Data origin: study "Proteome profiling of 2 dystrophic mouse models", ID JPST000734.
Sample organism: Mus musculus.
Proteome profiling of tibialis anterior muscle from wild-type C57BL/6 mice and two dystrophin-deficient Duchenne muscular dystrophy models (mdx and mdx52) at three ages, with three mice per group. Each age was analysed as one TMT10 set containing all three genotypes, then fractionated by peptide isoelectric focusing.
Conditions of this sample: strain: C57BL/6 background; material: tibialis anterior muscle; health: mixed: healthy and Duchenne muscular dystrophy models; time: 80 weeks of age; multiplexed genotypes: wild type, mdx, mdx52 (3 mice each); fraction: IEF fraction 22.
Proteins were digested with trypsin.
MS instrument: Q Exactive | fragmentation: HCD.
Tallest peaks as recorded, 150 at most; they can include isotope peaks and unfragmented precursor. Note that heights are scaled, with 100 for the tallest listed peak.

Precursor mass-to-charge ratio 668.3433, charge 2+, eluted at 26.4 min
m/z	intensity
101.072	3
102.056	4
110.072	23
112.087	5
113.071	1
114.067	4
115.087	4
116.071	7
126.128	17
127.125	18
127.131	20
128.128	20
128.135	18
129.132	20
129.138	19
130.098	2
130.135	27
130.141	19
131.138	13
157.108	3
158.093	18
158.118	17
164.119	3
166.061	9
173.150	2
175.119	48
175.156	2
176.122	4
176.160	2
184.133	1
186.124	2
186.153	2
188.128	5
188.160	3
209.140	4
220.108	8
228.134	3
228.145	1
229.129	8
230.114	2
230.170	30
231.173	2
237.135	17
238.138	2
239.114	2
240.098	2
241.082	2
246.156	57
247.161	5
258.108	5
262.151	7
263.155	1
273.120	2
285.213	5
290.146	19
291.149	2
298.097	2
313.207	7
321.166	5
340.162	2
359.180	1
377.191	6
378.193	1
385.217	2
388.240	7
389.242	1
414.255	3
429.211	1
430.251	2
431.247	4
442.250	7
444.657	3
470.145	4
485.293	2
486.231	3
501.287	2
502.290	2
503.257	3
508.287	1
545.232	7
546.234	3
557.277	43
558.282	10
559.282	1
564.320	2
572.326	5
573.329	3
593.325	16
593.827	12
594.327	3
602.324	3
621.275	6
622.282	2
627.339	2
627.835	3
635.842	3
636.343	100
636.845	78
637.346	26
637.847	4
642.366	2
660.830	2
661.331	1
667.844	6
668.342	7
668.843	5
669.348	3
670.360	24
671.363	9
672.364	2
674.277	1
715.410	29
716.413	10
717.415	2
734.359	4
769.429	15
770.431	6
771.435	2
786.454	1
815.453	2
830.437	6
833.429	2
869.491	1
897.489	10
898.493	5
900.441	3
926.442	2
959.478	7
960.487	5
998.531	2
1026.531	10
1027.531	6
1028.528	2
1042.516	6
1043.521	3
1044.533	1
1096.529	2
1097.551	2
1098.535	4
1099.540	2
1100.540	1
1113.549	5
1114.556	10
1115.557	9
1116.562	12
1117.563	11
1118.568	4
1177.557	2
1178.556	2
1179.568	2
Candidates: {"[+229.1629]-M[+15.9949]EDIVQEAR": 0.99}
Mods: a TMT 6/10/11-plex tag on the N-terminus and oxidation on M1; Calculated mass: 1334.6703 Da; Intensity explained: 68%; Cleavages seen: 7 of 8; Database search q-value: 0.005; Peptide ends: one end was not made by the enzyme; Residues the ladder does not order: Q6-E7
Assignments:
precursor-CH4SO++ 636.34
precursor-CH4SO++ M+1 636.85
y2 246.16
y1 175.12
b3-CH4SO 557.28
whole tag 230.17
y6 715.41
reporter ion 130.14
precursor-CH4SO++ M+2 637.35
b4-CH4SO 670.36
reporter ion 129.13
reporter ion 127.13
reporter ion 128.13
reporter ion 129.14
reporter ion 130.14
reporter ion 127.13
reporter ion 128.14
y1-NH3 158.09
reporter ion 126.13
b5-CH4SO 769.43
reporter ion 131.14
b6-CH4SO 897.49
b3-CH4SO M+1 558.28
y6 M+1 716.41
b7-CH4SO 1026.53
b4-CH4SO M+1 671.36
y2-NH3 229.13
precursor++ 668.34
b2-CH4SO 442.25
y8 959.48
b5-CH4SO M+1 770.43
y7 830.44
b7-CH4SO M+1 1027.53
b3 621.28
precursor++ M+1 668.84
y2 M+1 247.16
Imm-R-NH3 112.09
b6-CH4SO M+1 898.49
y8 M+1 960.49
y1 M+1 176.12
b4 734.36
precursor-CH4SO++ M+3 637.85
Imm-E 102.06
y5 602.32
Imm-Q 101.07
precursor++ M+2 669.35
y1-H2O 157.11
y4 503.26
y4-NH3 486.23
whole tag M+1 231.17
b5 833.43
b4-CH4SO M+2 672.36
b3 M+1 622.28
b5-CH4SO M+2 771.44
b7-CH4SO M+2 1028.53
y6 M+2 717.42
y2-H2O 228.15
b3-CH4SO M+2 559.28